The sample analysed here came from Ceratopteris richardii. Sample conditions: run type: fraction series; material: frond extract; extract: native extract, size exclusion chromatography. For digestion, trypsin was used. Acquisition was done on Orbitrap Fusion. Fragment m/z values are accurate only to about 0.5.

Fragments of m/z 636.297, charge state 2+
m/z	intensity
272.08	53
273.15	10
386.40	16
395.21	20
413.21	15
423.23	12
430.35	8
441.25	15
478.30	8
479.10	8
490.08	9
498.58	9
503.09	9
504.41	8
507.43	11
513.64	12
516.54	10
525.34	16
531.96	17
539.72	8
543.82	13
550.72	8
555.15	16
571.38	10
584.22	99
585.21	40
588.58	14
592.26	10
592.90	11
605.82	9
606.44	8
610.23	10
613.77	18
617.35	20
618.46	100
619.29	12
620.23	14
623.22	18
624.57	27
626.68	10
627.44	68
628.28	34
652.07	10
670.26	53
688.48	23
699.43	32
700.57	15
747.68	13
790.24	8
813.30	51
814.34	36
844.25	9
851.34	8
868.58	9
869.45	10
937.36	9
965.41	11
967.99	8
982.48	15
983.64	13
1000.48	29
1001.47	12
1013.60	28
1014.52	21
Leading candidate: EESINDPTNPR
Est. probability: 0.99
Also possible: none
Elemental formula: C51H82N16O22; Share of listed intensity explained: 47%; From protein: 4-alpha-glucanotransferase (KP509_20G057000, A0A8T2SFL1); Position in protein: 878-888; Organism: Ceratopteris richardii; Measured neutral mass: 1270.579 Da
Ions assigned:
272.08 y2
386.40 y3
584.22 y5
699.43 y6
813.30 y7
1013.60 y9
507.43 y9^2+
688.48 b6
1000.48 b9
441.25 b4-H2O
670.26 b6-H2O
869.45 b8-NH3
982.48 b9-H2O
627.44 prec-H2O^2+
585.21 y5 isotope
700.57 y6 isotope
1001.47 b9 isotope
1014.52 y9 isotope